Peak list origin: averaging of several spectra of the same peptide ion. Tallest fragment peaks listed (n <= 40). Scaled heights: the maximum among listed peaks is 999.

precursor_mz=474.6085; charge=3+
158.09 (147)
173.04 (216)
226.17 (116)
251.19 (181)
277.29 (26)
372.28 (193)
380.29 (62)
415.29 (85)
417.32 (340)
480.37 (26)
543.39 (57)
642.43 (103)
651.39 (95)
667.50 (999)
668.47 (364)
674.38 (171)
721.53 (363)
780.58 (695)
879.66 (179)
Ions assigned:
ion	m/z
y3+	417.32
y5+	667.50
y6+	780.58
y7+	879.66
b5+	543.39
b6+	642.43
y1-NH3+	158.09
y5+ iso1	668.47
Possible sequences:
1) KIGDEVLHIELR: 90%
Mods: none
Monoisotopic mass: 1420.8038 Da
Backbone bonds with an ion: 4 of 11

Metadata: Species: Zea mays. Peptide fragmentation: HCD. Fragments were measured at unit resolution, so match them within 0.5 m/z.